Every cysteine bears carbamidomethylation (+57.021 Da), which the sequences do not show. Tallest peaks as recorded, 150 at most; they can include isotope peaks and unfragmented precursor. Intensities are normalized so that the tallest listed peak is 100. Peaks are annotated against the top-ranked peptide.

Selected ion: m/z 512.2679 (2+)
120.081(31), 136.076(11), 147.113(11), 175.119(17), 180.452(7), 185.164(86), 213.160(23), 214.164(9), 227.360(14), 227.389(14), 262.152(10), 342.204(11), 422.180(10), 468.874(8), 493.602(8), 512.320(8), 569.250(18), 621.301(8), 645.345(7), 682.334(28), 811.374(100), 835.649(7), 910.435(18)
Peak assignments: 120.08 is Imm-F, 175.12 is y1, 185.16 is a2, 213.16 is b2, 262.15 is y2, 342.20 is b3, 422.18 is y3, 569.25 is y4, 682.33 is y5, 811.37 is y6, 910.44 is y7
First choice: LVELFCSR
ID confidence: almost certain, 99%
PTMs: only the fixed ones
Formula: C45H74N12O13S
Mass error: -0.6 ppm
Cleavages seen: 7 of 7
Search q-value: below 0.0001
Taxon: Homo sapiens

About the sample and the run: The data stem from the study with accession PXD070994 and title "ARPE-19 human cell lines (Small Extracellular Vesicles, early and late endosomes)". Species sampled: Homo sapiens. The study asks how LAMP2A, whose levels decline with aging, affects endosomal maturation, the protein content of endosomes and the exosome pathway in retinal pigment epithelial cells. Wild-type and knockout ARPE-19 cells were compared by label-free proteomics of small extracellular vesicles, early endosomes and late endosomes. Conditions of this sample: strain: ARPE-19; material: late endosomes; genotype: wild type. Enzymatic digestion was performed using trypsin. Recorded on Q Exactive HF.